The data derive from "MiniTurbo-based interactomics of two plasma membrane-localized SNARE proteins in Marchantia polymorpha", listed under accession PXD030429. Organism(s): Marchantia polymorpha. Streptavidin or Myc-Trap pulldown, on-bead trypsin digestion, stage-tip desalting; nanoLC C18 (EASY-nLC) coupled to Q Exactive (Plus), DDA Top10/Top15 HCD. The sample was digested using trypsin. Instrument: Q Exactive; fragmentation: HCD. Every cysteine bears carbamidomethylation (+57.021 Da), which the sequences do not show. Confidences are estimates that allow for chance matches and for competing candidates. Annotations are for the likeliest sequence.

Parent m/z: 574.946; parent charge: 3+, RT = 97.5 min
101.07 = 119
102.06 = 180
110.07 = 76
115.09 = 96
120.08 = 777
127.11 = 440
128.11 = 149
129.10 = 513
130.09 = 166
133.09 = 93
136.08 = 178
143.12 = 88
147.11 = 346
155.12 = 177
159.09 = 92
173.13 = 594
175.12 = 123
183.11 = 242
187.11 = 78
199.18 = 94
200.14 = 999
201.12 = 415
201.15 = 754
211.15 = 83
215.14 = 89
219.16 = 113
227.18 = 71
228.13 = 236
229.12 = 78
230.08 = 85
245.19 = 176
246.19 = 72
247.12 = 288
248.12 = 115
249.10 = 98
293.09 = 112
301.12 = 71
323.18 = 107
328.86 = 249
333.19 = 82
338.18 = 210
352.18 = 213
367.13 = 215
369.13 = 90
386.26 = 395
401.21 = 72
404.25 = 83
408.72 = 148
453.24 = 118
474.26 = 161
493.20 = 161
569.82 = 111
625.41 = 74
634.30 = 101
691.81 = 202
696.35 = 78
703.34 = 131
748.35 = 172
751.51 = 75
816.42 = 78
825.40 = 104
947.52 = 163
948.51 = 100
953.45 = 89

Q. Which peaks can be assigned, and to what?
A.
147.11 → y_1
404.25 → y_3
696.35 → y_5
825.40 → y_6
634.30 → y_10^2
691.81 → y_11^2
748.35 → y_12^2
228.13 → b_2
129.10 → y_1-H2O
130.09 → y_1-NH3
200.14 → a_2
301.12 → DNA internal
101.07 → immonium Q
102.06 → immonium E
136.08 → immonium Y

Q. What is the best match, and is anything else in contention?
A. NLIDNAEQEYEKEK (prob. 99%)

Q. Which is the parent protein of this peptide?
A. RuBisCO large subunit-binding protein subunit beta, chloroplastic (AXG93_3040s1370, A0A176VZV5), residues 418 to 431.